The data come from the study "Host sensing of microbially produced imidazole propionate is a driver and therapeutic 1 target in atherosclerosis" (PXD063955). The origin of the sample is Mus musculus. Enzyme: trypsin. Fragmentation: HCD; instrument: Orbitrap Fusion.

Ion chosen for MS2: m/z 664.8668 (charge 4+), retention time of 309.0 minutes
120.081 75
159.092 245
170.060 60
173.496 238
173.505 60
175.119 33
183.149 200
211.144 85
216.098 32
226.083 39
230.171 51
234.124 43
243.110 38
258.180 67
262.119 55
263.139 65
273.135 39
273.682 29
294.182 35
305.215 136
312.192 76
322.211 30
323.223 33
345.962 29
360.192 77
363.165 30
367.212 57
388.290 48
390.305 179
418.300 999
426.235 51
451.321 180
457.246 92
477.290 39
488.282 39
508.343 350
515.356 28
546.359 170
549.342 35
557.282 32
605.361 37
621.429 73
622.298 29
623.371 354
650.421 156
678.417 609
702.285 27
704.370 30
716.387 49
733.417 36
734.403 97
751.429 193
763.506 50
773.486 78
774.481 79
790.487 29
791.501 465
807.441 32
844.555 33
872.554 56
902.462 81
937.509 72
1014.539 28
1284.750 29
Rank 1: (+304.21)-IPYLPITNFNQNWQDGK(+304.21) (99%)
PTMs: a TMTpro tag on the N-terminus and a TMTpro tag on K17
Theoretical neutral mass: 2655.4306 Da
Precursor error: +2.8 ppm
Backbone bonds with an ion: 9 of 16
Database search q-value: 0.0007
Precursor neutral mass: 2655.438 Da
Assignments: 451.321 [y1] | 508.343 [y2] | 623.371 [y3] | 312.192 [y3^2] | 751.429 [y4] | 937.509 [y5] | 418.300 [b1] | 515.356 [b2] | 678.417 [b3] | 791.501 [b4] | 605.361 [y3-18] | 733.417 [y4-18] | 734.403 [y4-17] | 367.212 [y4-18^2] | 773.486 [b4-18] | 390.305 [a1] | 650.421 [a3] | 763.506 [a4] | 183.149 [int(LP-28)] | 211.144 [int(LP)] | 216.098 [int(TN)] | 234.124 [int(NF-28)] | 243.110 [int(NQ)] | 262.119 [int(NF)] | 363.165 [int(TNF)] | 426.235 [int(PITN)] | 120.081 [immonium F] | 159.092 [immonium W] | 305.215 [whole tag]